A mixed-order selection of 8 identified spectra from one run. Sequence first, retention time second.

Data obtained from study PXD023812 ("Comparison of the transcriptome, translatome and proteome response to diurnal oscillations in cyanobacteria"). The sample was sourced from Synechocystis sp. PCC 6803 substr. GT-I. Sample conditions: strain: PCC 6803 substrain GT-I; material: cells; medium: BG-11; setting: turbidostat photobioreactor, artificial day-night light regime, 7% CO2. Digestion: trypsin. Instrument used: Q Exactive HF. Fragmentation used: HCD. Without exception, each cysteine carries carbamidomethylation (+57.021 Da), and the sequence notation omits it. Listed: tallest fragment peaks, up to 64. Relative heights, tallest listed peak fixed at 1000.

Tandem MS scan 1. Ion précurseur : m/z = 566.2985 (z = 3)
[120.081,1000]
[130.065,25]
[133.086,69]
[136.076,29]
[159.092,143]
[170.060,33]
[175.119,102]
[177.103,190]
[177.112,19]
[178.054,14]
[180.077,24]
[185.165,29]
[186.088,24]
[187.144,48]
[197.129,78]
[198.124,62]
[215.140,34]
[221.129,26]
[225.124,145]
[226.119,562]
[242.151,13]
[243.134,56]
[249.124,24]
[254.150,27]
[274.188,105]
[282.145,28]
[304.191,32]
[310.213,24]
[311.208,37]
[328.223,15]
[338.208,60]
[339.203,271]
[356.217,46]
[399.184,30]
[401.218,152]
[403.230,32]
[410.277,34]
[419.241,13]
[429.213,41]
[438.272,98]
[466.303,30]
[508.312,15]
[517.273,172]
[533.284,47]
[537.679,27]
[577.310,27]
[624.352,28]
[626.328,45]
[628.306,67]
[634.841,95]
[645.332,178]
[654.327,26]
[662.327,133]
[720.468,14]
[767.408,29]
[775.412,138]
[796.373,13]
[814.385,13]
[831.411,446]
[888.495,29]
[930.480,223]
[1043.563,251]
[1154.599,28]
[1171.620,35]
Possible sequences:
1. [Gln->pyro-Glu]-QLGFPQIVWQNEVR [near certain]
Fragment matches: 120.081: Imm-F, 159.092: Imm-W, 175.119: y1, 197.129: a2, 198.124: int(PQ-CO), 225.124: b2, 226.119: int(PQ), 242.151: int(QI), 254.150: a3, 274.188: y2, 282.145: b3, 339.203: int(PQI), 401.218: a4, 403.230: y3, 429.213: b4, 438.272: int(PQIV), 517.273: y4, 577.310: y9-H2O++, 624.352: int(PQIVW), 626.328: y10-NH3++, 628.306: y5-NH3, 634.841: y10++, 645.332: y5, 654.327: b6, 767.408: b7, 814.385: y6-NH3, 831.411: y6, 930.480: y7, 1043.563: y8, 1154.599: y9-NH3, 1171.620: y9
tR = 72.3 min

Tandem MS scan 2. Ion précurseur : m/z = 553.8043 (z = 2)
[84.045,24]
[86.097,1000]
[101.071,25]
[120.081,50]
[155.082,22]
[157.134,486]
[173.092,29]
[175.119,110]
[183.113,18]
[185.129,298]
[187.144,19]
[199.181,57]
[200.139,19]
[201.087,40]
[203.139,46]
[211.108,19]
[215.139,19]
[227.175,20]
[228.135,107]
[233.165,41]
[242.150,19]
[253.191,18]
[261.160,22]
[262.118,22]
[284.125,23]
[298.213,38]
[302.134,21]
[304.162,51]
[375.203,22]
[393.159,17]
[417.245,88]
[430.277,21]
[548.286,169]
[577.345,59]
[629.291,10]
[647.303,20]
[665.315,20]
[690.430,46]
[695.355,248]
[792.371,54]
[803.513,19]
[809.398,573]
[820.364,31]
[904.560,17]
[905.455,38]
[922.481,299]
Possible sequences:
1. ALINFMLER [near certain]
Fragment matches: 84.045: Imm-E-H2O, 86.097: Imm-L/I, 120.081: Imm-F, 157.134: a2, 175.119: y1, 185.129: b2, 199.181: int(LI-CO), 200.139: int(IN-CO), 227.175: int(LI), 228.135: int(IN), 262.118: int(NF), 298.213: b3, 304.162: y2, 375.203: int(INF), 393.159: int(NFM), 417.245: y3, 548.286: y4, 695.355: y5, 792.371: y6-NH3, 809.398: y6, 905.455: y7-NH3, 922.481: y7
Probable co-eluting peptide: AETLLFAALR (2+), giving 201.087: b2, 302.134: b3, 430.277: y4, 577.345: y5, 690.430: y6, 803.513: y7, 904.560: y8
tR = 54.2 min

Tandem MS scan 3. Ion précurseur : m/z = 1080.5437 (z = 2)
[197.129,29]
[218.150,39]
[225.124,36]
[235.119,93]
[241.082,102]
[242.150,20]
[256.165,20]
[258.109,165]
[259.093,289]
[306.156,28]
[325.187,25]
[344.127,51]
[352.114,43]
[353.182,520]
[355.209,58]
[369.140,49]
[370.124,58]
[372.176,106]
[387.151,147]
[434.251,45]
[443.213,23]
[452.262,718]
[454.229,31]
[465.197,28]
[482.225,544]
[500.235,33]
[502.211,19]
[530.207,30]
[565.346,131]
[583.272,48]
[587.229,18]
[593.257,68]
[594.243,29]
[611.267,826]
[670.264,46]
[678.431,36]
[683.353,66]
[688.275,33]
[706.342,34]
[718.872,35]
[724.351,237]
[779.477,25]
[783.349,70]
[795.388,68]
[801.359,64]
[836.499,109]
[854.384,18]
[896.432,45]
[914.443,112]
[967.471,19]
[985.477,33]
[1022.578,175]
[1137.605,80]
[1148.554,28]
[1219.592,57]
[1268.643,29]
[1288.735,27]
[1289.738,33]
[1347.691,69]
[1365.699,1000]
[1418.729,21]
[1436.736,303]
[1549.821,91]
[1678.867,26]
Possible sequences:
1. [Gln->pyro-Glu]-QLQEELAPMDWGTIIPHAK [near certain]
Fragment matches: 197.129: a2, 218.150: y2, 225.124: b2, 235.119: int(PH), 241.082: int(EE-H2O), 242.150: int(LQ), 258.109: int(QE), 259.093: int(EE), 306.156: int(PHA), 325.187: a3, 344.127: int(PMD), 353.182: b3, 355.209: y3, 369.140: int(QEE-H2O), 372.176: int(EEL), 387.151: int(QEE), 434.251: y4-H2O, 443.213: int(EELA), 452.262: y4, 454.229: a4, 465.197: b4-NH3, 482.225: b4, 500.235: int(LQEE), 530.207: int(PMDW), 565.346: y5, 583.272: a5, 587.229: int(PMDWG), 593.257: b5-H2O, 594.243: b5-NH3, 611.267: b5, 678.431: y6, 683.353: y12++, 688.275: int(PMDWGT), 706.342: b6-H2O, 718.872: y13++, 724.351: b6, 779.477: y7, 795.388: b7, 836.499: y8, 1022.578: y9, 1137.605: y10, 1268.643: y11, 1347.691: y12-H2O, 1365.699: y12, 1418.729: y13-H2O, 1436.736: y13, 1549.821: y14, 1678.867: y15
tR = 65.8 min

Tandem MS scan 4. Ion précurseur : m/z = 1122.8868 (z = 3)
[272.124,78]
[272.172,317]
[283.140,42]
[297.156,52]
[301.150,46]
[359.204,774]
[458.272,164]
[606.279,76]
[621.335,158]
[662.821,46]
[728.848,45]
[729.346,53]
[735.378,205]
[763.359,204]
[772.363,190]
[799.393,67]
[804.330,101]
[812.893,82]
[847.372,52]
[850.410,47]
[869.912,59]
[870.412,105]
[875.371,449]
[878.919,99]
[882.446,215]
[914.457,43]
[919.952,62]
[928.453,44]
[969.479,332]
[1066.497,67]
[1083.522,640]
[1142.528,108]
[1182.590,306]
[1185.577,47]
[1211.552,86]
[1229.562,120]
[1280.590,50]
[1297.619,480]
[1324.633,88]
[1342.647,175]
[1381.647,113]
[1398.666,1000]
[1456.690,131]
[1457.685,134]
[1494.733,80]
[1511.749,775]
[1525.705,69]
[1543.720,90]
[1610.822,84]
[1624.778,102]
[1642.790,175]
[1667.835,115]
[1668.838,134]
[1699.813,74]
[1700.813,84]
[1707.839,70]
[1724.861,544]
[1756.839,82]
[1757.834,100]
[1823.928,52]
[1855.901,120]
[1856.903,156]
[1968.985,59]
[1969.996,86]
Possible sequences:
1. AAEYMTHAPLGSLNSVGGVITDVNSFNYVSPR [near certain]
Fragment matches: 272.124: b3, 272.172: y2, 283.140: int(NSV-H2O), 301.150: int(NSV), 359.204: y3, 458.272: y4, 606.279: b12-H2O++, 621.335: y5, 662.821: b13-H2O++, 728.848: b14++, 729.346: b14++ iso1, 735.378: y6, 763.359: b15-H2O++, 772.363: b15++, 804.330: b7, 812.893: b16-H2O++, 847.372: a8, 850.410: b17++, 869.912: b18-H2O++, 870.412: b18-NH3++, 875.371: b8, 878.919: b18++, 882.446: y7, 928.453: b19++, 969.479: y8, 1066.497: y9-NH3, 1083.522: y9, 1142.528: b11, 1182.590: y10, 1211.552: b12-H2O, 1229.562: b12, 1280.590: y11-NH3, 1297.619: y11, 1324.633: b13-H2O, 1342.647: b13, 1381.647: y12-NH3, 1398.666: y12, 1456.690: b14, 1457.685: b14 iso1, 1494.733: y13-NH3, 1511.749: y13, 1525.705: b15-H2O, 1543.720: b15, 1610.822: y14, 1624.778: b16-H2O, 1642.790: b16, 1667.835: y15, 1668.838: y15 iso1, 1699.813: b17, 1700.813: b17 iso1, 1707.839: y16-NH3, 1724.861: y16, 1756.839: b18, 1757.834: b18 iso1, 1823.928: y17, 1855.901: b19, 1856.903: b19 iso1, 1968.985: b20, 1969.996: b20 iso1
tR = 56.9 min

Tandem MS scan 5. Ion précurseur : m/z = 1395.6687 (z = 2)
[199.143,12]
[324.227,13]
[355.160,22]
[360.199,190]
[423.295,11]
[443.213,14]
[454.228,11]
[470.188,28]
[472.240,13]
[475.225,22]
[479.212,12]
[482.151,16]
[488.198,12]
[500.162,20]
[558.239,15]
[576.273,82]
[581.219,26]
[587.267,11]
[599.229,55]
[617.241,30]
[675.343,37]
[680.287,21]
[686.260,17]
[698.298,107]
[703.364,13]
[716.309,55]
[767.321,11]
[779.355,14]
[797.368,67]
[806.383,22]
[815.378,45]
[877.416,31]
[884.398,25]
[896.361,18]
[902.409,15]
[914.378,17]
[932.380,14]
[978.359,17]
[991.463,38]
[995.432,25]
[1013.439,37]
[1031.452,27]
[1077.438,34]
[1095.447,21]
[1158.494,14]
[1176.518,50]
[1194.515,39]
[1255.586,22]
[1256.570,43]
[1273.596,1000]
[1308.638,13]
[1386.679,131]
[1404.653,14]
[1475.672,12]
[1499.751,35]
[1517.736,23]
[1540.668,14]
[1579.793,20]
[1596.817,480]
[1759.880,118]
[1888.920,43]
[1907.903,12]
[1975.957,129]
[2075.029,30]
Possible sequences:
1. VVEDDGTVSEYPLLPGQNAMVTDGQR [near certain]
Fragment matches: 199.143: b2, 324.227: int(PLL), 360.199: y3, 443.213: b4, 475.225: y4, 479.212: int(VSEY), 558.239: b5, 576.273: y5, 675.343: y6, 698.298: b7-H2O, 716.309: b7, 797.368: b8-H2O, 806.383: y7, 815.378: b8, 877.416: y8, 884.398: b9-H2O, 902.409: b9, 991.463: y9, 1013.439: b10-H2O, 1031.452: b10, 1194.515: b11, 1255.586: y12-H2O, 1256.570: y12-NH3, 1273.596: y12, 1386.679: y13, 1404.653: b13, 1499.751: y14, 1517.736: b14, 1579.793: y15-NH3, 1596.817: y15, 1759.880: y16, 1888.920: y17, 1975.957: y18, 2075.029: y19
tR = 51.3 min

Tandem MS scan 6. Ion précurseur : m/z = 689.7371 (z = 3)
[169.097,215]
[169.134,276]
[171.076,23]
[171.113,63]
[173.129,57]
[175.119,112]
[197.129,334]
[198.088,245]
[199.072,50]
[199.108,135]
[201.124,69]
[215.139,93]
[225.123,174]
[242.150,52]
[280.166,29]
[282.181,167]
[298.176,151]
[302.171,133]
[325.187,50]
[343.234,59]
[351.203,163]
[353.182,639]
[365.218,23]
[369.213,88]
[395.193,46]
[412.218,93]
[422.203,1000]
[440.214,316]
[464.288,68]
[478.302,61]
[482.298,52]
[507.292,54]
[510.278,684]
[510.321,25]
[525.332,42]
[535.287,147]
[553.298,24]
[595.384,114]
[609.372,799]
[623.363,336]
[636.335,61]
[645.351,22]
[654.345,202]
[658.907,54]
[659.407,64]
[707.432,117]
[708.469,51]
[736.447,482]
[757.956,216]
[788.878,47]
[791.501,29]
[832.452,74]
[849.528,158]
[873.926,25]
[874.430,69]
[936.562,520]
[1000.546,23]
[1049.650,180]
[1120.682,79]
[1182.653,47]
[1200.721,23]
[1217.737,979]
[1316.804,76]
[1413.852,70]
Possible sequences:
1. [Gln->pyro-Glu]-QLQSLTPVPALSILLPTHR [near certain]
Fragment matches: 169.097: int(PA), 171.113: int(TP-CO), 173.129: int(SL-CO), 175.119: y1, 197.129: a2, 199.108: int(TP), 201.124: int(SL), 215.139: int(LT), 225.123: b2, 242.150: int(LQ), 280.166: int(TPV-H2O), 282.181: int(PAL), 298.176: int(TPV), 302.171: int(SLT), 325.187: a3, 353.182: b3, 365.218: int(PVPA), 369.213: int(PALS), 412.218: a4, 422.203: b4-H2O, 440.214: b4, 478.302: int(PVPAL), 482.298: int(PALSI), 510.278: y4, 525.332: y9++, 535.287: b5-H2O, 553.298: b5, 595.384: int(PALSIL), 609.372: y11++, 623.363: y5, 636.335: b6-H2O, 654.345: b6, 658.907: y12++, 659.407: y12++ iso1, 707.432: y13++, 736.447: y6, 757.956: y14++, 832.452: b8-H2O, 849.528: y7, 936.562: y8, 1000.546: b10-H2O, 1049.650: y9, 1120.682: y10, 1217.737: y11, 1316.804: y12, 1413.852: y13
tR = 75.0 min

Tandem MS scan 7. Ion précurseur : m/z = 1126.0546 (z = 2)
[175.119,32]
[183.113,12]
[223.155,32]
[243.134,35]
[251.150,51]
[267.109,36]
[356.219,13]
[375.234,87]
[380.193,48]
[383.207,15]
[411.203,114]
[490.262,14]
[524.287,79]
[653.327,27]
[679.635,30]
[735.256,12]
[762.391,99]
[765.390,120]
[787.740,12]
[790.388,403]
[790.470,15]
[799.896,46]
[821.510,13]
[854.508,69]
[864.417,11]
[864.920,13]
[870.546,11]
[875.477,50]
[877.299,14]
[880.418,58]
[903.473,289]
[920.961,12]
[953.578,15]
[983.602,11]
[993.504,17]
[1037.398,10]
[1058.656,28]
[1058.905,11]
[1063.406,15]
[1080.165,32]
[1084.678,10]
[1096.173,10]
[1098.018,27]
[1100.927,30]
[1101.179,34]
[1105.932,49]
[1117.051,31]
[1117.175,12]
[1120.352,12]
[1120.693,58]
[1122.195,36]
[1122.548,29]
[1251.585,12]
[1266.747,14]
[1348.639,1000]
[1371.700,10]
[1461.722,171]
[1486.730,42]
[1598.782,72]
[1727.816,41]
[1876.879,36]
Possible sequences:
1. [Gln->pyro-Glu]-QWLLEHLPEEIDFQDLSR [near certain]
Fragment matches: 175.119: y1, 223.155: int(HL-CO), 243.134: int(LE), 251.150: int(HL), 267.109: int(EH), 356.219: int(LLE), 375.234: y3, 380.193: int(LEH), 383.207: a3, 411.203: b3, 490.262: y4, 524.287: b4, 653.327: b5, 762.391: a6, 765.390: y6, 790.388: b6, 799.896: y13++, 864.417: y14++, 864.920: y14++ iso1, 875.477: a7, 880.418: y7, 903.473: b7, 920.961: y15++, 993.504: y8, 1117.051: precursor-H2O++, 1122.548: y9, 1251.585: y10, 1348.639: y11, 1371.700: b11, 1461.722: y12, 1486.730: b12, 1598.782: y13, 1727.816: y14, 1876.879: b15
tR = 73.2 min

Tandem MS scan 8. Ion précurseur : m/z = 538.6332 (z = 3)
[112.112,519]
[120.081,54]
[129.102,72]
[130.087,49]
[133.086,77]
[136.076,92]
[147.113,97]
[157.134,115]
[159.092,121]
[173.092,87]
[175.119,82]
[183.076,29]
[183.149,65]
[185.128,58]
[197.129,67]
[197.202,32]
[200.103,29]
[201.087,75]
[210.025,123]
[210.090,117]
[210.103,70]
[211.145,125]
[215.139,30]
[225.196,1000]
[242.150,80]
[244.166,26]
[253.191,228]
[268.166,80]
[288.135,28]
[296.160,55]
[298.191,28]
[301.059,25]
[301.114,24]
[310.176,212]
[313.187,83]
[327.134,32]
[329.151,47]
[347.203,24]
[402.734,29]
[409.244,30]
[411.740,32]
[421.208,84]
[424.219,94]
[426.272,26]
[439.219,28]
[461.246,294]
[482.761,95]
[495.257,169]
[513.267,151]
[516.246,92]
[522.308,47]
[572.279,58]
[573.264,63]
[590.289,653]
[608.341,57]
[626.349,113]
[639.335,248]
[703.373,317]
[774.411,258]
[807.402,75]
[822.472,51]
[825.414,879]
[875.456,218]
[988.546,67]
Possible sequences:
1. EAIQALLTAIENTAR [near certain]
Fragment matches: 173.092: a2, 175.119: y1, 183.076: b2-H2O, 201.087: b2, 296.160: b3-H2O, 313.187: int(AIQ), 347.203: y3, 424.219: b4-H2O, 426.272: int(IQAL), 461.246: y4, 495.257: b5-H2O, 513.267: b5, 572.279: y5-H2O, 573.264: y5-NH3, 590.289: y5, 608.341: b6-H2O, 626.349: b6, 703.373: y6, 774.411: y7, 822.472: b8-H2O, 875.456: y8, 988.546: y9
tR = 67.6 min